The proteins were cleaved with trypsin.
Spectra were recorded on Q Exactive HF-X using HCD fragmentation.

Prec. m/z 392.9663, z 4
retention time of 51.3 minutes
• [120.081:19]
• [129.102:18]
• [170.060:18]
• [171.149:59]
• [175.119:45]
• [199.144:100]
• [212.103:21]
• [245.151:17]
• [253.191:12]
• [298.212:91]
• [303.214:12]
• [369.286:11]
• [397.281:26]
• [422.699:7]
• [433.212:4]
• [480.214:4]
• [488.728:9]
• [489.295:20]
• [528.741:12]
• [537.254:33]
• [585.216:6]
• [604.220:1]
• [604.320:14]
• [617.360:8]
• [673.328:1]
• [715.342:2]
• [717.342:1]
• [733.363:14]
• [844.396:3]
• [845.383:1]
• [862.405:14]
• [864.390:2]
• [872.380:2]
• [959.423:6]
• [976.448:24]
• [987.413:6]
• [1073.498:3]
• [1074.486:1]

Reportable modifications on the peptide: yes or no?
None.

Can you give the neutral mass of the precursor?
The neutral mass is 1567.836 Da, from (m/z − 1.00728) × 4.

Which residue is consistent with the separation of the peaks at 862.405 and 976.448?
The distance between the peaks is 114.043, which fits the residue mass of asparagine (N), 114.043.

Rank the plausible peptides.
VVVVVPNEEDWKR - high, 99%

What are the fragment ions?
y1 = 175.119 | y2 = 303.214 | y3 = 489.295 | y3^2 = 245.151 | y4 = 604.320 | y5 = 733.363 | y6 = 862.405 | y7 = 976.448 | y7^2 = 488.728 | y8 = 1073.498 | y8^2 = 537.254 | b2 = 199.144 | b3 = 298.212 | b4 = 397.281 | y6-H2O = 844.396 | y6-NH3 = 845.383 | y6-H2O^2 = 422.699 | y7-NH3 = 959.423 | y7-NH3^2 = 480.214 | y8-NH3^2 = 528.741 | a2 = 171.149 | a4 = 369.286 | internal PN = 212.103 | internal PNEED = 585.216